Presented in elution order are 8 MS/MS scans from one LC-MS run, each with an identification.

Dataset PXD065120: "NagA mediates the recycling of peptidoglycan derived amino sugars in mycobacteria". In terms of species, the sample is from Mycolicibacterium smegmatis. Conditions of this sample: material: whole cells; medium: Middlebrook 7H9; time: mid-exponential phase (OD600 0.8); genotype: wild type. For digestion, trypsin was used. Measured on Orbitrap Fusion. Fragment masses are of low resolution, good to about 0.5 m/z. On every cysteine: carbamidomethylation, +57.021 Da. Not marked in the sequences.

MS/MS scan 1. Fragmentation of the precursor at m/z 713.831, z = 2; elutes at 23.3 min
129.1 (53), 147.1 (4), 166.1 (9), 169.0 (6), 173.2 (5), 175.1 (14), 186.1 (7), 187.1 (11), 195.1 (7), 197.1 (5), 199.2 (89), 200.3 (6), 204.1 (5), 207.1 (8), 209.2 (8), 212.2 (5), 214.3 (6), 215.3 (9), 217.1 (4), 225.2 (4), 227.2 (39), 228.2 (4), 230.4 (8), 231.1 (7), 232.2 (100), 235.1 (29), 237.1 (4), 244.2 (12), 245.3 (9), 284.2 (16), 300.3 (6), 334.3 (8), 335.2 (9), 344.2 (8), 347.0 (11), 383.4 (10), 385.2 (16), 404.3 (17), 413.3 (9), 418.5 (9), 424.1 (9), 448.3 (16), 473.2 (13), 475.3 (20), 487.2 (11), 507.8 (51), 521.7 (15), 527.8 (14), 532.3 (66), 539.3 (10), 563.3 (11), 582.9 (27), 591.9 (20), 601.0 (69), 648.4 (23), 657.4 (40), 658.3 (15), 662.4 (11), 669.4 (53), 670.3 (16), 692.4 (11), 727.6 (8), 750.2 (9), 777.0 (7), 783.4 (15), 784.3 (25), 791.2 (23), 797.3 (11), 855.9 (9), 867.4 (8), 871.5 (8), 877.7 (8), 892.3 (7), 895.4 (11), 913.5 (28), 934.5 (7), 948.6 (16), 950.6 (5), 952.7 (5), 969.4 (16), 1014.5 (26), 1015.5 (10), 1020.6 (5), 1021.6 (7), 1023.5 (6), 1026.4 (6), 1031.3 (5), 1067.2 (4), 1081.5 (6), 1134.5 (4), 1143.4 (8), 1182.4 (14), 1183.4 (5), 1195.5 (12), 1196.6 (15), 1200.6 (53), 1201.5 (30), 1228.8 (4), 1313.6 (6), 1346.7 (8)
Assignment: LLGETEDHGAGDGR, 99%
Chemical formula: C57H91N19O24
Backbone bonds with an ion: 12 of 13
Matched peaks: y1 +R = 175.1, y2 +G = 232.2, y4 +GD = 404.3, y5 +A = 475.3, y6 +G = 532.3, y7 +H = 669.4, y7++ = 335.2, y8 +D = 784.3, y9 +E = 913.5, y10 +T = 1014.5, y10++ = 507.8, y11 +E = 1143.4, y12 +G = 1200.6, y12++ = 601.0, y13 +L = 1313.6, y13++ = 657.4, b2 +LL = 227.2, b3 +G = 284.2, b4 +E = 413.3, b8 = 895.4, b10 +GA = 1023.5, b12 +GD = 1195.5, y12-H2O++ = 591.9, b2-H2O = 209.2, b9-H2O = 934.5, a2 = 199.2, a4 = 385.2, b8++ or y9-H2O++ = 448.3, y7 iso1 = 670.3, y10 iso1 = 1015.5, y12 iso1 = 1201.5

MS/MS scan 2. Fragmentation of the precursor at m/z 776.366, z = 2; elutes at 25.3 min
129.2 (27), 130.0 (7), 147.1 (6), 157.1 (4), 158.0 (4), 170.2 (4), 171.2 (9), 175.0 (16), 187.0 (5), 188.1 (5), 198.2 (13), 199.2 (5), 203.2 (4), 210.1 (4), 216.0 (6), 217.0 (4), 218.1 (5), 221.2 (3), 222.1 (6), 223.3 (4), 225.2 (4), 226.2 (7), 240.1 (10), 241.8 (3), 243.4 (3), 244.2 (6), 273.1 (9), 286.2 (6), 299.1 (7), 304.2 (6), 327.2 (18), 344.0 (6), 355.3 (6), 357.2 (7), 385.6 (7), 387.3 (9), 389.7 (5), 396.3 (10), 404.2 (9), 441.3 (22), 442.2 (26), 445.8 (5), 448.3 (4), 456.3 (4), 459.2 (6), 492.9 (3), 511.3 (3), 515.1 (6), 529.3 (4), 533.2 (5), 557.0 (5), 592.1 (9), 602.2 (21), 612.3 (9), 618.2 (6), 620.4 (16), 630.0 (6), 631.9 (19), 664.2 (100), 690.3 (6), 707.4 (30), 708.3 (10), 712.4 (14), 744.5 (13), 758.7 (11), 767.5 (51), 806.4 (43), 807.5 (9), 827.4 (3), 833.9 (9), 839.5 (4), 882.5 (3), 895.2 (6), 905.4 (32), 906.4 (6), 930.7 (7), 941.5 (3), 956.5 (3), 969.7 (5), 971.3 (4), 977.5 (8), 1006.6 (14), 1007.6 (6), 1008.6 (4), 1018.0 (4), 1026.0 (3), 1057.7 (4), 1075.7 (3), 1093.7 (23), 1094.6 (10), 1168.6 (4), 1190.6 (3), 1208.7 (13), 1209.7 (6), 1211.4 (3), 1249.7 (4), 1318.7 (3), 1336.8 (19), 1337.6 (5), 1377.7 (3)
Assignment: QSGADSTVVSSETAGR, 99%
Chemical formula: C60H102N20O28
Backbone bonds with an ion: 11 of 15
Protein: Transmembrane cation transporter (MSMEI_1903, I7FA13)
Location: 265-280
Matched peaks: y6 = 620.4, y7 +S = 707.4, y8 +V = 806.4, y9 +V = 905.4, y10 +T = 1006.6, y11 +S = 1093.7, y12 +D = 1208.7, y14 +GA = 1336.8, y15++ +S = 712.4, b5 = 459.2, b13 = 1249.7, b15 +AG = 1377.7, y4-NH3 = 387.3, y11-H2O = 1075.7, y12-H2O = 1190.6, y14-H2O = 1318.7, b2-H2O = 198.2, b4-NH3 = 327.2, b5-H2O = 441.3, b5-NH3 = 442.2, b6-NH3 = 529.3, b9-H2O = 827.4, y4 or y8++ = 404.2, precursor-H2O++ = 767.5, y7 iso1 = 708.3, y8 iso1 = 807.5, y9 iso1 = 906.4, y10 iso1 = 1007.6, y11 iso1 = 1094.6, y12 iso1 = 1209.7, y14 iso1 = 1337.6

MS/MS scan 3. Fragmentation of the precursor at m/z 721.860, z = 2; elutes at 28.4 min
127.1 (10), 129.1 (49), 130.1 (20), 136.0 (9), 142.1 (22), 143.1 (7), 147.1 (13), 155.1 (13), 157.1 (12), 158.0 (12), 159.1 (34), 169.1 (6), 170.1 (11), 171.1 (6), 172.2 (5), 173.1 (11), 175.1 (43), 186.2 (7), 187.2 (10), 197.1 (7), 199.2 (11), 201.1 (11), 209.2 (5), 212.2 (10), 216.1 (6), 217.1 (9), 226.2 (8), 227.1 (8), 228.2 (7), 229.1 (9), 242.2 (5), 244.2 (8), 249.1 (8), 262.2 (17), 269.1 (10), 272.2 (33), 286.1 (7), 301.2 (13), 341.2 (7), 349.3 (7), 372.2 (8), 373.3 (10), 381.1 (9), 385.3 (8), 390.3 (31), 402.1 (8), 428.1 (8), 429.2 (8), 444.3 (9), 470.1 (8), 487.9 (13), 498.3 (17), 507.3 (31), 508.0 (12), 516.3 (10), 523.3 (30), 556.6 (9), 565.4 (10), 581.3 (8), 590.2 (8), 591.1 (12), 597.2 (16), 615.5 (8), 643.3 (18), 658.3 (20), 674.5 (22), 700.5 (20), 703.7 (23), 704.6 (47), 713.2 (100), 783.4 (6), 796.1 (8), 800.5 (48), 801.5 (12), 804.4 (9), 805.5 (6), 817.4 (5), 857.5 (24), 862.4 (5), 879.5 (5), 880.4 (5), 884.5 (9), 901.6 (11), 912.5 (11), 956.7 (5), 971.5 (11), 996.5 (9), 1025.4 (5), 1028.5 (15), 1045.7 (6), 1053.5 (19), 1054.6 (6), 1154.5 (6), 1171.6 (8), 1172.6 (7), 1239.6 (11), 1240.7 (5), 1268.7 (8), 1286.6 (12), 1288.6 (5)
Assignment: WGGEGRPLAETGGR, 99%
Chemical formula: C61H95N21O20
Backbone bonds with an ion: 9 of 13
Matched peaks: y1 +R = 175.1, y4 +TGG = 390.3, y6 +AE = 590.2, y8 +PL = 800.5, y9 +R = 956.7, y10++ +G = 507.3, b2 +WG = 244.2, b3 +G = 301.2, b6 +EGR = 643.3, b10 = 1053.5, b11 +T = 1154.5, b13 +GG = 1268.7, y1-H2O = 157.1, y3-NH3 = 272.2, y4-H2O = 372.2, y8-NH3 = 783.4, y10-NH3 = 996.5, y13-NH3 = 1239.6, b2-H2O = 226.2, a2 = 216.1, a4 = 402.1, precursor-H2O++ = 713.2, y8 iso1 = 801.5, b10 iso1 = 1054.6

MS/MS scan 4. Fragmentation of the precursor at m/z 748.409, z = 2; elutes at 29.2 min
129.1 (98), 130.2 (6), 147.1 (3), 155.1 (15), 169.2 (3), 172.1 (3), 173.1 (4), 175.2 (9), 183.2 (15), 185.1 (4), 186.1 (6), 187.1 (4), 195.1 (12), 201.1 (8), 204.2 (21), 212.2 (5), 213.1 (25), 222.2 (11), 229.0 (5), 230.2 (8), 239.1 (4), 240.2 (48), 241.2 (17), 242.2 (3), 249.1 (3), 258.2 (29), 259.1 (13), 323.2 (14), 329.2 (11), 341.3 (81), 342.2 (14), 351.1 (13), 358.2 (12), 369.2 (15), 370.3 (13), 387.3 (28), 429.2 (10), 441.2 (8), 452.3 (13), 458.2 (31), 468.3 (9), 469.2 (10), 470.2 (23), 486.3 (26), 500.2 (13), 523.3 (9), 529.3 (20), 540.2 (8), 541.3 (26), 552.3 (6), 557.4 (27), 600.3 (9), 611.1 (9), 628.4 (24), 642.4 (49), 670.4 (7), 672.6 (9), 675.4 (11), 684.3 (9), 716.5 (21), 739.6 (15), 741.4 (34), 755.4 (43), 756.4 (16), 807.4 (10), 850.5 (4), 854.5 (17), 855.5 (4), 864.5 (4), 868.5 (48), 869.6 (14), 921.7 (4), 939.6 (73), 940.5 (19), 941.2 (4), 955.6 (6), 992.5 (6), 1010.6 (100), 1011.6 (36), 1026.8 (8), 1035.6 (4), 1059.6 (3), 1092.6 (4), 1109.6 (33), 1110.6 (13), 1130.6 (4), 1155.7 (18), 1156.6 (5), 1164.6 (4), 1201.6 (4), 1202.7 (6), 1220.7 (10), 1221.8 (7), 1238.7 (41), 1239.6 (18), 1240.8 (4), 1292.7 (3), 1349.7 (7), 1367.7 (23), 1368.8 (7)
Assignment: KEEVAAIITAEHGK, 99%
Chemical formula: C65H110N18O22
Backbone bonds with an ion: 13 of 13
Protein: methylmalonate-semialdehyde dehydrogenase (CoA acylating) (MSMEI_2387, I7FBH2)
Location: 81-94
Matched peaks: y1 +K = 147.1, y2 +G = 204.2, y3 +H = 341.3, y4 +E = 470.2, y5 +A = 541.3, y6 +T = 642.4, y7 +I = 755.4, y8 +I = 868.5, y9 +A = 939.6, y10 +A = 1010.6, y11 +V = 1109.6, y12 +E = 1238.7, y13 +E = 1367.7, y13++ = 684.3, b2 +KE = 258.2, b3 +E = 387.3, b4 +V = 486.3, b5 +A = 557.4, b6 +A = 628.4, b7 +I = 741.4, b8 +I = 854.5, b9 +T = 955.6, b11 +AE = 1155.7, b12 +H = 1292.7, y1-H2O = 129.1, y2-H2O = 186.1, y3-H2O = 323.2, y4-H2O = 452.3, y5-H2O = 523.3, y8-H2O = 850.5, y10-H2O = 992.5, y11-NH3 = 1092.6, y12-H2O = 1220.7, b2-H2O = 240.2, b3-H2O = 369.2, b4-H2O = 468.3, b5-NH3 = 540.2, a2 = 230.2, a4 = 458.2, a5 = 529.3, b13++ or y13-H2O++ = 675.4, precursor-H2O++ = 739.6, y7 iso1 = 756.4, b8 iso1 = 855.5, y8 iso1 = 869.6, y9 iso1 = 940.5, y10 iso1 = 1011.6, y11 iso1 = 1110.6, b11 iso1 = 1156.6, y12 iso1 = 1239.6, y13 iso1 = 1368.8

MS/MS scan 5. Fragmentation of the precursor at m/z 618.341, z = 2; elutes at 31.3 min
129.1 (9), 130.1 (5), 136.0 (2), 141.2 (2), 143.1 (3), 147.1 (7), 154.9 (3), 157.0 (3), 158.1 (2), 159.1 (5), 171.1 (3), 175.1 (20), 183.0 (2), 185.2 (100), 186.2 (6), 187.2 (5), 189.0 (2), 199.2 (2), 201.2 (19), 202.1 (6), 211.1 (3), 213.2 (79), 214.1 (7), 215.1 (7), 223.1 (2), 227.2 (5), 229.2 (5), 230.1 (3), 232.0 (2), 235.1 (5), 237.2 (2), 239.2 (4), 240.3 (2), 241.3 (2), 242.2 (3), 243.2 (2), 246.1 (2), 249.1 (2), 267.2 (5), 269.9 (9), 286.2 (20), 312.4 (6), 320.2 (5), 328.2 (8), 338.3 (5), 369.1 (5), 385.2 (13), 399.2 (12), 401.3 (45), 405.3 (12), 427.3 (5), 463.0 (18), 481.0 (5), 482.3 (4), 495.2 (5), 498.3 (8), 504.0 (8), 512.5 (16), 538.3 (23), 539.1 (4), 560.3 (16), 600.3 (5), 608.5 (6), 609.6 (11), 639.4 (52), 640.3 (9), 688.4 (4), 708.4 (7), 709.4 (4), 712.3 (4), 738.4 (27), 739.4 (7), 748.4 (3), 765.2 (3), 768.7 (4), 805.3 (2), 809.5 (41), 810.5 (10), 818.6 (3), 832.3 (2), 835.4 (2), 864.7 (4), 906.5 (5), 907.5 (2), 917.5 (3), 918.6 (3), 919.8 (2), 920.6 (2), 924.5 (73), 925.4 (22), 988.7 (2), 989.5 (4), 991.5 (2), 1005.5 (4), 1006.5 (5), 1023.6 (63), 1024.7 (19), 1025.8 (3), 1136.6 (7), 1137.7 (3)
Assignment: VLVDAVTHPER, 99%
Chemical formula: C54H90N16O17
Backbone bonds with an ion: 9 of 10
Protein: 3-hydroxybutyryl-CoA dehydrogenase (MSMEG_6791, A0R761)
Location: 127-137
Matched peaks: y1 +R = 175.1, y3 +PE = 401.3, y4 +H = 538.3, y5 +T = 639.4, y5++ = 320.2, y6 +V = 738.4, y7 +A = 809.5, y7++ = 405.3, y8 +D = 924.5, y8++ = 463.0, y9 +V = 1023.6, y9++ = 512.5, y10 +L = 1136.6, b2 +VL = 213.2, b3 +V = 312.4, b4 +D = 427.3, b5 +A = 498.3, b8 +VTH = 835.4, y2-H2O = 286.2, y8-H2O = 906.5, y9-H2O = 1005.5, y9-NH3 = 1006.5, a2 = 185.2, precursor-H2O++ = 609.6, y4 iso1 = 539.1, y5 iso1 = 640.3, y6 iso1 = 739.4, y7 iso1 = 810.5, y8 iso1 = 925.4, y9 iso1 = 1024.7, y10 iso1 = 1137.7

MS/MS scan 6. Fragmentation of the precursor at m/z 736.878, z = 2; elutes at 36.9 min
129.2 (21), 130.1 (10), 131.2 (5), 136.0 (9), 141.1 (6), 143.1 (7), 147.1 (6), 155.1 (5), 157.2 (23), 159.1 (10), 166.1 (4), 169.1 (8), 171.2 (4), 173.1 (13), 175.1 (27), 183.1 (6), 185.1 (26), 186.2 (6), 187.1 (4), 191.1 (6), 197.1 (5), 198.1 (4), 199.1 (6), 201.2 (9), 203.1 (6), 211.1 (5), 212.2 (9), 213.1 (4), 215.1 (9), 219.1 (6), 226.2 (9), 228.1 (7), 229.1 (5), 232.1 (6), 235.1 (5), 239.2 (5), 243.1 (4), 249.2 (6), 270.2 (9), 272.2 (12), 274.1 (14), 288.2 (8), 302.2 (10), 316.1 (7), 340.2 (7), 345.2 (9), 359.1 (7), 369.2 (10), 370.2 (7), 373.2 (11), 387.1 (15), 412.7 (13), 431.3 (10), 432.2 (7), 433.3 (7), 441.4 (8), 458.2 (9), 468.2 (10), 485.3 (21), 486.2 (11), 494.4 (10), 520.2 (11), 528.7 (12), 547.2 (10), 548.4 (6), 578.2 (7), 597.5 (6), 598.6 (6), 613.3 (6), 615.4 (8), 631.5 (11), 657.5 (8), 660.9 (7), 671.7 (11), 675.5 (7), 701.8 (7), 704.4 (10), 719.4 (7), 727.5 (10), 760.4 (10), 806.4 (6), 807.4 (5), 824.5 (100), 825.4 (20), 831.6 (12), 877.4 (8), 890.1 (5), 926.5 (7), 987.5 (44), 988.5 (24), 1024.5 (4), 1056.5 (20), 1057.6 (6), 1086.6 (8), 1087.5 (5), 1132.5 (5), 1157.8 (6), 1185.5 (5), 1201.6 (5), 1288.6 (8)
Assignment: LASDVYPNQPNVR, 99%
Chemical formula: C64H101N19O21
Backbone bonds with an ion: 10 of 12
Protein: Galactan 5-O-arabinofuranosyltransferase (aftA, A0R611)
Location: 572-584
Matched peaks: y1 +R = 175.1, y2 +V = 274.1, y4 +PN = 485.3, y5 +Q = 613.3, y6 +N = 727.5, y7 +P = 824.5, y7++ = 412.7, y8 +Y = 987.5, y8++ = 494.4, y9 +V = 1086.6, y10 +D = 1201.6, y11 +S = 1288.6, b2 +LA = 185.1, b3 +S = 272.2, b4 +D = 387.1, b5 +V = 486.2, b9 = 988.5, y7-H2O = 806.4, b4-H2O = 369.2, a5 = 458.2, a2 or y1-H2O = 157.2, b5-H2O or y4-NH3 = 468.2, imm Y = 136.0, y7 iso1 = 825.4, y9 iso1 = 1087.5

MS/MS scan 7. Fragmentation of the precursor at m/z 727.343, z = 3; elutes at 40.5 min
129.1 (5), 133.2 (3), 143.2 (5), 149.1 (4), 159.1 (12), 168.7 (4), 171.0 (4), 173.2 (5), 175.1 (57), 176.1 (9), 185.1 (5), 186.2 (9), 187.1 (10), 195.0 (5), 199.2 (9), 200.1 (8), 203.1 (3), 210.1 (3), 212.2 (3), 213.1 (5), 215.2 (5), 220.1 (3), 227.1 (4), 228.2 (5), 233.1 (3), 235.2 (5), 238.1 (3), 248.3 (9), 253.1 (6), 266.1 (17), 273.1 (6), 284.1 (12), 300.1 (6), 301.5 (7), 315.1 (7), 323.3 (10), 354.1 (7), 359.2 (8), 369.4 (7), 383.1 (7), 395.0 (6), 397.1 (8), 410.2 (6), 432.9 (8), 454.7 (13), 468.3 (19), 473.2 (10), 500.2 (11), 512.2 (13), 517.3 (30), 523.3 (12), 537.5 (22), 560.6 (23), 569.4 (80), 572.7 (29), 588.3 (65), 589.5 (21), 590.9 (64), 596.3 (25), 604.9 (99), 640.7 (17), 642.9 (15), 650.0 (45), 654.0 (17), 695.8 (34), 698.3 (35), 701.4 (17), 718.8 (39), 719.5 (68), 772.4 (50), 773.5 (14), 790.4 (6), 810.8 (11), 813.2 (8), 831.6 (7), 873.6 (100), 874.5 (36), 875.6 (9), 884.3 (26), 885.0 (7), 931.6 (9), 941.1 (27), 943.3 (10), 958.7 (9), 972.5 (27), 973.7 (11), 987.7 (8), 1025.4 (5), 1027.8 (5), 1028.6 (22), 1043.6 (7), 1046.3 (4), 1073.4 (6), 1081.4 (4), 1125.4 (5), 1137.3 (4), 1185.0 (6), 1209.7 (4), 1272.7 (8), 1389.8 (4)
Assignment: AGHGSM[Oxidation]VHDDNAVTAIAGAVDR, 99%
Chemical formula: C88H142N30O33S
Backbone bonds with an ion: 14 of 21
Protein: Peptidase M20 (MSMEG_4200, A0QZZ1)
Location: 218-239
Matched peaks: y1 +R = 175.1, y5 = 517.3, y6 +A = 588.3, y7 +I = 701.4, y8 +A = 772.4, y9 +T = 873.6, y10 +V = 972.5, y11 +A = 1043.6, y13 +DN = 1272.7, y17+++ = 590.9, b2 +AG = 129.1, b3 +H = 266.1, b4 +G = 323.3, b5 +S = 410.2, b9++ = 454.7, b10++ +D = 512.2, b11 +N = 1137.3, b11++ = 569.4, b12++ +A = 604.9, y2-NH3 = 273.1, y5-NH3 = 500.2, b14-H2O++ = 695.8, a3 = 238.1, y6 iso1 = 589.5, y8 iso1 = 773.5, y9 iso1 = 874.5

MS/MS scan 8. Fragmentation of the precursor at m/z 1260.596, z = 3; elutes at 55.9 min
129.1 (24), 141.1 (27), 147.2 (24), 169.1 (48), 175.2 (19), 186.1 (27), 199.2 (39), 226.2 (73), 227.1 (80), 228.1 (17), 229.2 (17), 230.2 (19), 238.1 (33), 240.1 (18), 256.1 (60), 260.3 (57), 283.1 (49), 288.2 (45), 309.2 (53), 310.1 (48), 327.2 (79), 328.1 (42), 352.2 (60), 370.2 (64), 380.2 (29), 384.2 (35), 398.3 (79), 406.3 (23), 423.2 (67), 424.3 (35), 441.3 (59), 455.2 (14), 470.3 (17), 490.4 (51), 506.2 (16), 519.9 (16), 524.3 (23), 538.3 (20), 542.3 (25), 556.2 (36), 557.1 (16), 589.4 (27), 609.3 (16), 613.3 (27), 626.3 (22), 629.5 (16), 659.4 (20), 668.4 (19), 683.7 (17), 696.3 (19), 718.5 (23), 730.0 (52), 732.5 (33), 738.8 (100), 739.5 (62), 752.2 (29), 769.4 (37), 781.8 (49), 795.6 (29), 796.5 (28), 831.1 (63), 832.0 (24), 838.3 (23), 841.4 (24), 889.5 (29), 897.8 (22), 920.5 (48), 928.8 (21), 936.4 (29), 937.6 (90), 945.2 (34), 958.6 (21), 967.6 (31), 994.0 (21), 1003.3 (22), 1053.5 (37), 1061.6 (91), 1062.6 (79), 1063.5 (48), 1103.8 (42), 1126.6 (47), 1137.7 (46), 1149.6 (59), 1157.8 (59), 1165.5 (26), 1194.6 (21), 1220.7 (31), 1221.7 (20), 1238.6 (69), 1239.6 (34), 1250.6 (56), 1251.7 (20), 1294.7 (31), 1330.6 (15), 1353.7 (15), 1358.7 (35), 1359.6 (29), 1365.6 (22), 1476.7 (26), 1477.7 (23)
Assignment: IDPETGEVREPAATPQGSAPASAAPETGGDSDEVTELK, 99%
Chemical formula: C157H251N43O65
Backbone bonds with an ion: 18 of 37
Protein: Protein GrpE (grpE, A0QQC9)
Location: 18-55
Matched peaks: y1 +K = 147.2, y2 +L = 260.3, y4 +TE = 490.4, y5 +V = 589.4, y6 +E = 718.5, y8 +SD = 920.5, y11 +GGD = 1149.6, y12 +T = 1250.6, y14 +PE = 1476.7, y19++ = 937.6, y24++ = 1157.8, b4 = 455.2, b5 +T = 556.2, b6 +G = 613.3, b8 +EV = 841.4, b10 +RE = 1126.6, b12 +PA = 1294.7, b13 +A = 1365.6, b13++ = 683.7, y1-H2O = 129.1, b5-H2O = 538.3, b5 iso1 = 557.1, y12 iso1 = 1251.7, y14 iso1 = 1477.7